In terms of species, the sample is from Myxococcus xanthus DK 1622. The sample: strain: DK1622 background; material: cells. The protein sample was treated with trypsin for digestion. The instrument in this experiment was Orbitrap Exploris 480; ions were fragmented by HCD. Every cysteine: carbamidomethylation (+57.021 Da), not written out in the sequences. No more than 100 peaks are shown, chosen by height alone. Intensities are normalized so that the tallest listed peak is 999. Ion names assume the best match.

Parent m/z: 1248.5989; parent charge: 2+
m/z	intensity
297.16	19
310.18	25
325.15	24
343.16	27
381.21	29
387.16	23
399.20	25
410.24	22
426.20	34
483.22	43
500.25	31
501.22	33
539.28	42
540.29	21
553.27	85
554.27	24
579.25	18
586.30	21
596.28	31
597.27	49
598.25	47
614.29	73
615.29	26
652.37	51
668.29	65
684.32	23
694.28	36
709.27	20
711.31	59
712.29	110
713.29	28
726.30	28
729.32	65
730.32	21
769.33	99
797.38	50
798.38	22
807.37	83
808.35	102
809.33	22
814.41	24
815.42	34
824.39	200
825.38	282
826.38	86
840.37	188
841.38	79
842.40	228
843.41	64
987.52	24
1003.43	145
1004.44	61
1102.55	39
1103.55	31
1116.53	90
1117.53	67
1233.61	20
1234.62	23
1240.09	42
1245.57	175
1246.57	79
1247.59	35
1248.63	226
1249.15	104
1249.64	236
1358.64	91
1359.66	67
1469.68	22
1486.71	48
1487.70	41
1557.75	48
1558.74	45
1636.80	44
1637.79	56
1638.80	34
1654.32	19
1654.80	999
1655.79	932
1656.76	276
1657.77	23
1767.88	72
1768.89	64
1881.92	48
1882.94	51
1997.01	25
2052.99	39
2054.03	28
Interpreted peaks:
310.18  y2
381.21  y3
553.27  y5
668.29  y6
769.33  y7
840.37  y8
1003.43  y9
1116.53  y10
1245.57  y11
1358.64  y12
1486.71  y13
1557.75  y14
1654.80  y15
1767.88  y16
1881.92  y17
2052.99  y19
343.16  b3
729.32  b7
842.40  b8
614.29  y11-H2O++
1469.68  y13-NH3
1636.80  y15-H2O
1637.79  y15-NH3
325.15  b3-H2O
426.20  b4-H2O
483.22  b5-H2O
597.27  b6-H2O
598.25  b6-NH3
711.31  b7-H2O
712.29  b7-NH3
824.39  b8-H2O
825.38  b8-NH3
1233.61  b12-H2O
1234.62  b12-NH3
814.41  a8
1240.09  parent-NH3++
297.16  int(PAQ)
387.16  int(NTGN)
399.20  int(GNNL)
410.24  int(LPAQ)
539.28  int(PAQIE)
652.37  int(PAQIEL)
540.29  int(PAQIE) iso1
554.27  y5 iso1
713.29  b7-NH3 iso1
730.32  b7 iso1
826.38  b8-NH3 iso1
841.38  y8 iso1
843.41  b8 iso1
1004.44  y9 iso1
1117.53  y10 iso1
1246.57  y11 iso1
1558.74  y14 iso1
1638.80  y15-NH3 iso1
1655.79  y15 iso1
1768.89  y16 iso1
Candidates:
* EVNTGNNLPAQIELYATDGDAYK - 0.99
PTMs: none; Chemical formula: C108H166N28O40; Calculated monoisotopic mass: 2495.1816 Da; Explained intensity: 75%; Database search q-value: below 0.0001; Protein match: Fumarate hydratase class I (fumB, Q1D7K8); Protein positions: 179-201; Taxon: Myxococcus xanthus